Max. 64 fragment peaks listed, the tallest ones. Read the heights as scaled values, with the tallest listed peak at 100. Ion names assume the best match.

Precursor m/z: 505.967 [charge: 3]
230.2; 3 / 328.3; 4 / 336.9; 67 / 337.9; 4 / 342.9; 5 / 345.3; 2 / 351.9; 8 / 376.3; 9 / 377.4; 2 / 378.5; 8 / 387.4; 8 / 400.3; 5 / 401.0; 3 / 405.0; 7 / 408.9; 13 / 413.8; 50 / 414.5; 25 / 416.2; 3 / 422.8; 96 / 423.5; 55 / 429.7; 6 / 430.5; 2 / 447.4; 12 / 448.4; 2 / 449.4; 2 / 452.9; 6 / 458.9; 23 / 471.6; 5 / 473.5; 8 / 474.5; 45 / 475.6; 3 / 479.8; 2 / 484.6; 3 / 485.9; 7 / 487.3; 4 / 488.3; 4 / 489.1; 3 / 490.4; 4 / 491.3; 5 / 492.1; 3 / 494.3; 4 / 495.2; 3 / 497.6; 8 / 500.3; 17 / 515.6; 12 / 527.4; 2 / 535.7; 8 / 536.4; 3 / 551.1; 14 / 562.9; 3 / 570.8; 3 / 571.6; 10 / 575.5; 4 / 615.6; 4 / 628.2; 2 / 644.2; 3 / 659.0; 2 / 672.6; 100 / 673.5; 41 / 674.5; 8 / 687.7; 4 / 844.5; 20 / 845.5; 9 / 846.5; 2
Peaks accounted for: 376.3 y_1, 447.4 y_2, 575.5 y_3, 672.6 y_4, 336.9 y_4++, 515.6 y_5++, 551.1 y_6++, 615.6 y_7++, 458.9 y_9+++, 230.2 b_3, 416.2 b_5, 487.3 b_6, 844.5 b_7, 422.8 b_7++, 535.7 b_9++, 413.8 b_7-H2O++, 500.3 p-H2O+++, 377.4 y_1 13C, 448.4 y_2 13C, 673.5 y_4 13C, 845.5 b_7 13C
Proposed peptide: AASGEAK[+229.1629]PQAK[+229.1629] [99%]
Modified residues: a TMT 6/10/11-plex tag on K7 and a TMT 6/10/11-plex tag on K11
Monoisotopic mass: 1514.8822 Da
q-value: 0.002
Protein match: Histone H1.2 (H1-2, P15864)
Species: Mus musculus

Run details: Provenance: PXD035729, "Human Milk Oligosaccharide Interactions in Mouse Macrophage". Taxonomy: Mus musculus. Conditions of this sample: strain: RAW 264.7; material: macrophage cells; extract: streptavidin enrichment of probe-crosslinked proteins. Proteins were digested with trypsin. The technique used to fragment the peptides was CID. Expect fragment mass errors of up to 0.5 m/z.